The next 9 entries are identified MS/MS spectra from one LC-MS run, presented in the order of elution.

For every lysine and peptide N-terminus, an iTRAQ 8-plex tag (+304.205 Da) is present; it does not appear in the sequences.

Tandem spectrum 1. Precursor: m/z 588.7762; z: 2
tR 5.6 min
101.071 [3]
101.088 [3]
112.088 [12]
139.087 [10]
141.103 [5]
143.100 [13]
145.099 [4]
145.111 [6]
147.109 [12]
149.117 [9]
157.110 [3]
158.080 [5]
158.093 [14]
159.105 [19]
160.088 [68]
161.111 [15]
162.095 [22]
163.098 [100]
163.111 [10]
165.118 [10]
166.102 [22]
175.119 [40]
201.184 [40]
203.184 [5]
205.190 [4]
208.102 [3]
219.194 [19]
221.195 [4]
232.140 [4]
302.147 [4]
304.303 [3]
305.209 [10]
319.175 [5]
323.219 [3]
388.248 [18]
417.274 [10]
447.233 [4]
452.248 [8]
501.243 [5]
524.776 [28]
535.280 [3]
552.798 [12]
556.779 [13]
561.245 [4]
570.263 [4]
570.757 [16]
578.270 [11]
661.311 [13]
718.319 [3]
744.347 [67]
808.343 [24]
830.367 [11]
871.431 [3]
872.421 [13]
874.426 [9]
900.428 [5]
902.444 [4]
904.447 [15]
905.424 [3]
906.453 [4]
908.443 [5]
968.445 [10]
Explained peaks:
mz,ion
101.07,imm(Q)
112.09,imm(R-NH3)
157.11,y1-H2O
158.09,y1-NH3
175.12,y1
232.14,y2
302.15,y3-NH3
319.18,y3
447.23,y4
452.25,b1
556.78,precursor-CH4SO^2+
561.25,y5-NH3
578.27,y5
661.31,y6-CH4SO
Best hit: M[+15.9949]M[+15.9949]MQSGR
Assignment confidence: 90%
PTMs: oxidation on M1 and oxidation on M2
Precursor error: -2.2 ppm
Observed mass: 1175.538 Da

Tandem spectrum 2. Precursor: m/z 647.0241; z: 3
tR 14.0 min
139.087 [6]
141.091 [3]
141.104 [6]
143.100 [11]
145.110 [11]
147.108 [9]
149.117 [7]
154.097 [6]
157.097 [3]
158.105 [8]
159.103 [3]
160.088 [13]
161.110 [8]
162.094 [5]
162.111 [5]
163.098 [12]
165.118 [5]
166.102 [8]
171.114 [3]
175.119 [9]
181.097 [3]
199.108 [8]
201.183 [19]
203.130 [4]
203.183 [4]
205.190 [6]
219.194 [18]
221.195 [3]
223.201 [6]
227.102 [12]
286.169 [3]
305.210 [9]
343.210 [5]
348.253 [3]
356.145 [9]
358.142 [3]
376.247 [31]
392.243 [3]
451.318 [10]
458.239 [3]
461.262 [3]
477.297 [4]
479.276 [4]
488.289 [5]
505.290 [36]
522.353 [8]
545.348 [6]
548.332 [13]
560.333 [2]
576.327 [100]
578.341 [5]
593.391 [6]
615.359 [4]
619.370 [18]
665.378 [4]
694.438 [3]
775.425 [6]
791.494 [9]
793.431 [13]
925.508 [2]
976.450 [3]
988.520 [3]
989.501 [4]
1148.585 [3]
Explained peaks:
mz,ion
305.21,tag ion
392.24,b1
451.32,y1
461.26,b2-H2O
479.28,b2
522.35,y2
560.33,b3-H2O
578.34,b3
593.39,y3
665.38,b4
694.44,y4
775.43,b5-H2O
791.49,y5
793.43,b5
1148.59,b8
Best hit: SSVSQPEEPTAAK
Assignment confidence: 90%
PTMs: only the fixed ones
Precursor error: -0.8 ppm
Observed mass: 1938.050 Da

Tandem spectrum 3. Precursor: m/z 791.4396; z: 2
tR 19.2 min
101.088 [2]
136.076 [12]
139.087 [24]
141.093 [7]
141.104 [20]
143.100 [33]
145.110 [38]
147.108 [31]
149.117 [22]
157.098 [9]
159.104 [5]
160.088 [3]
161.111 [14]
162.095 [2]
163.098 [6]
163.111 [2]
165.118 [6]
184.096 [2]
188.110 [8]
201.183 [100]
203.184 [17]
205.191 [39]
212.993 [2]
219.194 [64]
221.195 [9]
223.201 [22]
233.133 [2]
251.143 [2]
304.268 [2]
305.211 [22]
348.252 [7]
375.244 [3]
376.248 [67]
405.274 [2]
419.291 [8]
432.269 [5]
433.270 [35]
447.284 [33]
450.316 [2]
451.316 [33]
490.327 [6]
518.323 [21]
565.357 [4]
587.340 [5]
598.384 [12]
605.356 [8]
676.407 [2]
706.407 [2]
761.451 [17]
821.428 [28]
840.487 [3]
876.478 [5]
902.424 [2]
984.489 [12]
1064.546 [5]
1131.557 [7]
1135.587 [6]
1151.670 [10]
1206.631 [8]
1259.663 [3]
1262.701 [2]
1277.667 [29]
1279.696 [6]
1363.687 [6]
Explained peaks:
mz,ion
136.08,imm(Y)
305.21,tag ion
348.25,a1
376.25,b1
419.29,a2
447.28,b2
451.32,y1
490.33,a3
518.32,b3
587.34,b4-H2O
598.38,y2
605.36,b4
706.41,b5
761.45,y3
821.43,b6
876.48,y4
984.49,b7
1064.55,y6
1131.56,b8
1135.59,y7
1206.63,y8
Best hit: AAASTDYFK
Assignment confidence: 99%
PTMs: only the fixed ones
Precursor error: -0.8 ppm
Observed mass: 1580.865 Da

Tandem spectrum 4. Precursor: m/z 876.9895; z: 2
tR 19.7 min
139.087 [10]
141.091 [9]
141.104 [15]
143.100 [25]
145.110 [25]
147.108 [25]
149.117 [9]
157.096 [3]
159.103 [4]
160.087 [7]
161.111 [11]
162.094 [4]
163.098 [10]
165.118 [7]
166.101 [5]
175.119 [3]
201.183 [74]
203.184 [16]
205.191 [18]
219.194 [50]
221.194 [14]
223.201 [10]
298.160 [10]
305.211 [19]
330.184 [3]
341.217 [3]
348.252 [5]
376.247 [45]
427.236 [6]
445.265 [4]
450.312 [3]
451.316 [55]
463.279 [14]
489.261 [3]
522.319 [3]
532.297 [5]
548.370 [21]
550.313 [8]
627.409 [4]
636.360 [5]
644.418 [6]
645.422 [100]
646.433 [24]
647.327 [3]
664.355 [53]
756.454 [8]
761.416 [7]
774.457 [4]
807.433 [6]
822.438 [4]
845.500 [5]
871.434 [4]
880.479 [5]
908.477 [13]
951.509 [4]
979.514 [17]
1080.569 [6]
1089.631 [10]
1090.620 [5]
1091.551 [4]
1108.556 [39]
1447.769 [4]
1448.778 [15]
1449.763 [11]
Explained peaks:
mz,ion
305.21,tag ion
348.25,a1
376.25,b1
445.27,b2-H2O
451.32,y1
463.28,b2
522.32,a3
532.30,b3-H2O
548.37,y2
550.31,b3
627.41,y3-H2O
636.36,a4
645.42,y3
647.33,b4-NH3
664.36,b4
756.45,y4-H2O
761.42,b5
774.46,y4
845.50,y5
880.48,a6
908.48,b6
979.51,b7
1089.63,y7
1108.56,b8
Best hit: ASSNPFAEPPK
Assignment confidence: 99%
PTMs: only the fixed ones
Precursor error: -1.3 ppm
Observed mass: 1751.964 Da

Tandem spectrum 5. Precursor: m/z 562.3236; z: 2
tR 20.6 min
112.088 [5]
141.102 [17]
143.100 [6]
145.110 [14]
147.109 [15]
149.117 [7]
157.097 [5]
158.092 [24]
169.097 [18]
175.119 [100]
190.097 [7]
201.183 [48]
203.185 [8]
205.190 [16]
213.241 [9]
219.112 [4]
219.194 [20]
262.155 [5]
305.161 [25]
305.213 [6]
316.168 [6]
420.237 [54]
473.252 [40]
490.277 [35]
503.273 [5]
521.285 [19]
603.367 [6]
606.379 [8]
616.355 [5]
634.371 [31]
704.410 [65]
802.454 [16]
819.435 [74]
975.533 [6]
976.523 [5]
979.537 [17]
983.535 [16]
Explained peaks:
mz,ion
112.09,imm(R-NH3)
141.10,internal PA-CO
158.09,y1-NH3
169.10,internal PA
175.12,y1
219.11,internal AF
305.16,y2-NH3
305.21,tag ion
316.17,internal PAF
420.24,b1
473.25,y4-NH3
490.28,y4
503.27,b2-H2O
521.29,b2
603.37,y5
606.38,a3
616.36,b3-H2O
634.37,b3
704.41,y6
802.45,b5
Best hit: DTLPAFR
Assignment confidence: 99%
PTMs: only the fixed ones
Precursor error: -1.2 ppm
Observed mass: 1122.633 Da

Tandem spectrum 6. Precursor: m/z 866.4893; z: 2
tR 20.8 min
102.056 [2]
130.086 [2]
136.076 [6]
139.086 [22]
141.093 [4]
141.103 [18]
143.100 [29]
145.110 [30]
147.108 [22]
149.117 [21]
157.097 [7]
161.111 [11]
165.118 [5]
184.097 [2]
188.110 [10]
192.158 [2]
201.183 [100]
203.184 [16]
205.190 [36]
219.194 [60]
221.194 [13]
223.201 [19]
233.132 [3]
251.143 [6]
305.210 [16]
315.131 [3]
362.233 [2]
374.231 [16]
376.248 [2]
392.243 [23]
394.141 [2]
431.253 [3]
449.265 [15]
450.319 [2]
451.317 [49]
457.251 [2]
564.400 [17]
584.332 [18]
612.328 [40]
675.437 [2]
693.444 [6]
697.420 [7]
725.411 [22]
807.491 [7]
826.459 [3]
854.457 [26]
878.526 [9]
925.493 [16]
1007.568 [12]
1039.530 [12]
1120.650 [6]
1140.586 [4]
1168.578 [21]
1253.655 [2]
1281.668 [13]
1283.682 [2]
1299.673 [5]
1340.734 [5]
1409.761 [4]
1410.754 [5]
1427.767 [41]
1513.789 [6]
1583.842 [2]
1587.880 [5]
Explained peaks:
mz,ion
102.06,imm(E)
136.08,imm(Y)
305.21,tag ion
315.13,internal EAN
392.24,b1
431.25,b2-H2O
449.27,b2
451.32,y1
564.40,y2
584.33,a3
612.33,b3
675.44,y3-H2O
693.44,y3
697.42,a4
725.41,b4
807.49,y4
826.46,a5
854.46,b5
878.53,y5
925.49,b6
1007.57,y6
1039.53,b7
1120.65,y7
1140.59,a8
1168.58,b8
1281.67,b9
1340.73,y9
Best hit: SGYIEANELK
Assignment confidence: 99%
PTMs: only the fixed ones
Precursor error: -1.4 ppm
Observed mass: 1730.964 Da

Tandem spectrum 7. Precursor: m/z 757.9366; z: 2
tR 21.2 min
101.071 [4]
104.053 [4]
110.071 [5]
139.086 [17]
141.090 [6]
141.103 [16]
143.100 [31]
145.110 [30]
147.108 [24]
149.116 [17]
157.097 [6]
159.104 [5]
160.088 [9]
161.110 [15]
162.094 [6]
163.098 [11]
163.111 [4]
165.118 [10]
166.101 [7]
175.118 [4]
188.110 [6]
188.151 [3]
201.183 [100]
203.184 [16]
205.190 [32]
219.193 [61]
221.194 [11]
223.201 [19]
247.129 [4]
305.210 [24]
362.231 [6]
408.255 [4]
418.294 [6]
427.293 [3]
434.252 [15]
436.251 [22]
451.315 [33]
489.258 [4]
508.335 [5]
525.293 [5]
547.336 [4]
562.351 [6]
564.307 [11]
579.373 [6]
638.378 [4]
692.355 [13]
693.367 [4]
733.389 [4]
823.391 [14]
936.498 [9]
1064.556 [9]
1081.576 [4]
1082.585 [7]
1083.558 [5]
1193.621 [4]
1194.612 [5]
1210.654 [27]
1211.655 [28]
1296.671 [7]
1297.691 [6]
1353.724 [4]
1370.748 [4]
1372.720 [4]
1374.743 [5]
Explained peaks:
mz,ion
101.07,imm(Q)
104.05,imm(M)
305.21,tag ion
408.26,a1
436.25,b1
451.32,y1
562.35,y2-NH3
564.31,b2
579.37,y2
936.50,b5
1064.56,b6
Best hit: MQQMLQK
Assignment confidence: 90%
PTMs: only the fixed ones
Precursor error: +1.1 ppm
Observed mass: 1513.859 Da

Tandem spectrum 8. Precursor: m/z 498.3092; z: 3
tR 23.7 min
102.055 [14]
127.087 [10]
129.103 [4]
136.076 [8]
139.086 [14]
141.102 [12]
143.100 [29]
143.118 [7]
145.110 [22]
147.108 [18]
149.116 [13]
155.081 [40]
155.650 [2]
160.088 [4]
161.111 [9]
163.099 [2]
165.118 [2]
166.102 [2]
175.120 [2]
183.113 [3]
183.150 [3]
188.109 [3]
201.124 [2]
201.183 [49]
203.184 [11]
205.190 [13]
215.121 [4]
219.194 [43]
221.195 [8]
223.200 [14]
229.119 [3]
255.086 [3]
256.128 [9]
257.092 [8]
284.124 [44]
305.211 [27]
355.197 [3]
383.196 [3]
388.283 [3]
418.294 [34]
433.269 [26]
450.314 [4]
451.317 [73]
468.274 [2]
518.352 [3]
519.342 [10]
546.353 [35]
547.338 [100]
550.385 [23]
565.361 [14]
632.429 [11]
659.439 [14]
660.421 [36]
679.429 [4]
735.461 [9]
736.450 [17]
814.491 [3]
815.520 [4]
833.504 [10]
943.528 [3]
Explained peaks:
mz,ion
102.06,imm(E)
284.12,internal PGE
305.21,tag ion
418.29,b1
451.32,y1
519.34,a2
547.34,b2
550.39,y2
632.43,a3
660.42,b3
679.43,y3
736.45,y4
814.49,b5
833.50,y5
943.53,b6
Best hit: IEIPGEVK
Assignment confidence: 99%
PTMs: only the fixed ones
Precursor error: -4.3 ppm
Observed mass: 1491.906 Da

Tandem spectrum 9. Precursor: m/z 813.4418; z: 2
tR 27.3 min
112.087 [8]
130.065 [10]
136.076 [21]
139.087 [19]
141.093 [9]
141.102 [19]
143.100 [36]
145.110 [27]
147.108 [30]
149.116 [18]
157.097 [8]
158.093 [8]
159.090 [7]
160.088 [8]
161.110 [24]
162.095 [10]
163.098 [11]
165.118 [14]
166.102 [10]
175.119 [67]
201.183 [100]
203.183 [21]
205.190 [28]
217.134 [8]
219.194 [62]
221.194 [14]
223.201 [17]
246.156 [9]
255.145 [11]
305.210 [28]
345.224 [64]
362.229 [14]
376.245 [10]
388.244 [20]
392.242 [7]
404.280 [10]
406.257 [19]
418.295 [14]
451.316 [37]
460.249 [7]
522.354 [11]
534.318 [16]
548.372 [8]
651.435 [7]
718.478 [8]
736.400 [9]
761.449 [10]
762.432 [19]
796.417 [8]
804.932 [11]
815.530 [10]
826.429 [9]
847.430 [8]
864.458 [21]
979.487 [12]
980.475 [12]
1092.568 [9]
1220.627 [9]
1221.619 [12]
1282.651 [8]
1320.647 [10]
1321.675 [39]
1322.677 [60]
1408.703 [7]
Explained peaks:
mz,ion
112.09,imm(R-NH3)
136.08,imm(Y)
158.09,y1-NH3
175.12,y1
246.16,y2
305.21,tag ion
345.22,y3
406.26,b1
460.25,y4
534.32,b2
736.40,y6
762.43,b4
804.93,precursor-NH3^2+
847.43,y7-NH3
864.46,y7
979.49,y8
1092.57,y9
1220.63,y10
Best hit: TQIDQYIDVAR
Assignment confidence: 99%
PTMs: only the fixed ones
Precursor error: -2.3 ppm
Observed mass: 1624.869 Da

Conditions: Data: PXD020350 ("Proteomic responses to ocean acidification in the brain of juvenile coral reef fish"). Material from Acanthochromis polyacanthus was analysed. Experimental condition: material: whole brain; time: juvenile, 5 weeks old; extract: protein, tryptic peptides, SCX fractionated; mixed channels: control and elevated CO2 (short-term, long-term, inter-generational) for sensitive and tolerant parental phenotypes. Digestion was done with trypsin. Measured on Q Exactive HF.